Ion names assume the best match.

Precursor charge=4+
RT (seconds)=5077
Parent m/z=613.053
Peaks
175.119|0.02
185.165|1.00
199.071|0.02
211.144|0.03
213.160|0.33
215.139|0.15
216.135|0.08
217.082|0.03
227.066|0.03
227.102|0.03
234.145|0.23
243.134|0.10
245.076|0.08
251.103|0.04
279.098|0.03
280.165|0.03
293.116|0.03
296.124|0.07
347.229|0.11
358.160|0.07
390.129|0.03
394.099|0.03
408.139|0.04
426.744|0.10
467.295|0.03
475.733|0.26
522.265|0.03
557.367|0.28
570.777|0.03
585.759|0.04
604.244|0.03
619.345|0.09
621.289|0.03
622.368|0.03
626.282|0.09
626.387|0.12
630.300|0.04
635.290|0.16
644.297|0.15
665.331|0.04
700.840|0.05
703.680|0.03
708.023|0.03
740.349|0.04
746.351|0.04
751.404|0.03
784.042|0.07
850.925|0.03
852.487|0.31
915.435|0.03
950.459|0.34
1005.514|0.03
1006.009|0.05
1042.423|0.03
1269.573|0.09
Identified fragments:
234.15,y_2 +SK
347.23,y_3 +L
557.37,y_5 +PL
950.46,y_8 +PES[Phospho]
475.73,y_8²⁺
746.35,y_18³⁺
784.04,y_19³⁺ +L
213.16,b_2 +VL
700.84,b_11²⁺
216.14,y_2-H2O
626.39,y_6-H3PO4
852.49,y_8-H3PO4
426.74,y_8-H3PO4²⁺
1005.51,y_17-H3PO4²⁺
185.17,a_2
211.14,internal-PL
215.14,internal-LE-CO
217.08,internal-ED-CO
227.07,internal-ED-H2O
227.10,internal-PE
243.13,internal-LE
245.08,internal-ED
251.10,internal-DY-CO
279.10,internal-DY
293.12,internal-YE
358.16,internal-LED
390.13,internal-EDY-H2O
394.10,internal-PES[Phospho]
408.14,internal-EDY
1006.01,y_17-H3PO4²⁺ iso1
Assignment: VLEDYEEHKEKVPES[Phospho]PLLSK
P(correct): 99%
Modifications: phosphorylation on S15; Calculated monoisotopic mass: 2448.1825 Da; Matched intensity: 77%; Backbone bonds with an ion: 7 of 19; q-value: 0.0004; From protein: Major facilitator superfamily (MFS) profile domain-containing protein (mct-3, Q93896); Protein positions: 234-253; Protein's organism: Caenorhabditis elegans

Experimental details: The sample material stems from Caenorhabditis elegans. The sample: material: whole animals, neuronal proteins labelled by TurboID; genotype: pan-neuronal pkc-1(A160E) gain of function; pan-neuronal TurboID; time: young adult; extract: streptavidin-enriched proteins, phosphopeptides. For digestion, trypsin was used. Measured on Q Exactive HF (HCD).